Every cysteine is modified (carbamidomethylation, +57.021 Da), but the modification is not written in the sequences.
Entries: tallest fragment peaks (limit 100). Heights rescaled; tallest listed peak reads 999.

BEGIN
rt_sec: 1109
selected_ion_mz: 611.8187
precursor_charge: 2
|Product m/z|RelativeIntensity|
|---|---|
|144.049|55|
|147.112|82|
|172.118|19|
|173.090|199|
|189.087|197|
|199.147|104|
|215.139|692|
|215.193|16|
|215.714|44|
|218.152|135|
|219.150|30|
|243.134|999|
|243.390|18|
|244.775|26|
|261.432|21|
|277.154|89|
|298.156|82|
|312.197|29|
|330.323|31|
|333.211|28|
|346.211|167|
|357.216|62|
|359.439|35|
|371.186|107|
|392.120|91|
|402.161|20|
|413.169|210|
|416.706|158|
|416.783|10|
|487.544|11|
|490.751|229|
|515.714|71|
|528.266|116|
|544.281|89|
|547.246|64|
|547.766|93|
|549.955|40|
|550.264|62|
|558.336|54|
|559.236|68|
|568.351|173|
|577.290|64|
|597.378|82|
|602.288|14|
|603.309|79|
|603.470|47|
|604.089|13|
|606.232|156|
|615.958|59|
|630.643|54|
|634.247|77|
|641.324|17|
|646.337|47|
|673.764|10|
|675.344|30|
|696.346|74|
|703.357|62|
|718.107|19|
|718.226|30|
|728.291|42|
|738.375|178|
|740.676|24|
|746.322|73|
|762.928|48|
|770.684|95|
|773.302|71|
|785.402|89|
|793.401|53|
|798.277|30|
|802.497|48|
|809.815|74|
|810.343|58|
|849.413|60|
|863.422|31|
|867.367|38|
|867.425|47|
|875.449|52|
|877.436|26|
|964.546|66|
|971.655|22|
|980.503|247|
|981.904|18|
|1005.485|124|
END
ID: LELEQTYQAK
Confidence: 0.99
Mods: none; Calculated mass: 1221.6241 Da; Error: -1.0 ppm; Explained intensity: 43%; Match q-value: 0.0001; Order taken from the database: L1-E2, Q5-Y7
Assignments:
y1+ 147.11
a2+ 215.14
y2+ 218.15
b2+ 243.13
y3+ 346.21
y8++ 490.75
p-NH3++ 603.31
b6-H2O+ 696.35
y6+ 738.38
y7-H2O+ 849.41
y7+ 867.43
b7+ 877.44
y8+ 980.50
b8+ 1005.49

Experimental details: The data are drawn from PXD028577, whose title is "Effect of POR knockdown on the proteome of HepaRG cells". The biological source of the sample is Homo sapiens. Experimental condition: strain: HepaRG; material: differentiated HepaRG cells. Digestion enzyme: trypsin. Measured on 6550 iFunnel Q-TOF LC/MS.